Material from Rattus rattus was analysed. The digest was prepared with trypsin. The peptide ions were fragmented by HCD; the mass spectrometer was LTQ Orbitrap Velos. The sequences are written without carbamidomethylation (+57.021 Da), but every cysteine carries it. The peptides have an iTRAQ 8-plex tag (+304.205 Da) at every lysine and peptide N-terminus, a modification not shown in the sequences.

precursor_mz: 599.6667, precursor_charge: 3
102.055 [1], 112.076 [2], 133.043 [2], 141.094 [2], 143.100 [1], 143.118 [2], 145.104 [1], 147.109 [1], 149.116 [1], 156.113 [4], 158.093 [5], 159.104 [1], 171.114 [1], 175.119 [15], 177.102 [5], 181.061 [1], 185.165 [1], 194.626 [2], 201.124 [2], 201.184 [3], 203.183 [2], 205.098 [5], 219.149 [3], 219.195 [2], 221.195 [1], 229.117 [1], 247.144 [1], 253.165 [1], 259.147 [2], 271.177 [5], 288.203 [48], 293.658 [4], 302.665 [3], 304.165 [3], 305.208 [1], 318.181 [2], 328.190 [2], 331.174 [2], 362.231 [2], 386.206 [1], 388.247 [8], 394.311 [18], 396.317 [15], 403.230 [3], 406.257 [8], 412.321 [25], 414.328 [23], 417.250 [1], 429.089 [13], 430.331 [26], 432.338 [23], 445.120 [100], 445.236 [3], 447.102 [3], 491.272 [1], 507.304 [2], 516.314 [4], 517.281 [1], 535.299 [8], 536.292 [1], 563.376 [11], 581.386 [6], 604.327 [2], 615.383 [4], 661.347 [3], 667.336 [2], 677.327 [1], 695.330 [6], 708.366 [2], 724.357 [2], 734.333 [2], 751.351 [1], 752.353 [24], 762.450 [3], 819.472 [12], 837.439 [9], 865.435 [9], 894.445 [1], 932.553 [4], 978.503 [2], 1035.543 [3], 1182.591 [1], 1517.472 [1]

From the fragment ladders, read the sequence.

The precursor at m/z 599.6667, charge 3+, has a neutral mass of 1795.978 Da.

y series from the C-terminal end, starting value H2O + H+ (19.018):
y1 175.119: +156.101 = R
y2 288.203: +113.084 = L/I
y3 403.230: +115.027 = D
y4 516.314: +113.084 = L/I
y5 615.383: +99.069 = V
y6 762.450: +147.067 = F
y7 819.472: +57.022 = G
y8 932.553: +113.081 = L/I
Beyond the last y ion, up to the whole peptide (MH+): 864.43 = a gap (residues unknown)

b series, reading in from the N-terminus, initial value a proton (1.007):
b1 406.257: +405.250 = T with the terminal +304.21
b2 535.299: +129.042 = E
b3 695.330: +160.031 = C(+57.02)
b4 752.353: +57.023 = G
b5 865.435: +113.082 = L/I
b7 1035.543: +170.108 = a gap (could be A + V, or G + L/I, in either order)

Peptide: TECGLLGFVLDLR | calculated mass: 1795.981 Da. Telling L from I takes more than these masses.

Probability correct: 99%
Peak labels: {"102.06": "imm. E", "133.04": "imm. C(cam)", "158.09": "y(1)-NH3+", "175.12": "y(1)+", "271.18": "y(2)-NH3+", "288.20": "y(2)+", "304.17": "internal GFV", "305.21": "tag ion", "318.18": "internal LGF", "328.19": "internal VLD", "386.21": "y(3)-NH3+", "403.23": "y(3)+", "406.26": "b(1)+", "417.25": "internal LGFV", "507.30": "a(2)+", "516.31": "y(4)+", "535.30": "b(2)+", "615.38": "y(5)+", "667.34": "a(3)+", "677.33": "b(3)-H2O+", "695.33": "b(3)+", "724.36": "a(4)+", "734.33": "b(4)-H2O+", "752.35": "b(4)+", "762.45": "y(6)+", "819.47": "y(7)+", "837.44": "a(5)+", "865.44": "b(5)+", "932.55": "y(8)+", "1035.54": "b(7)+"}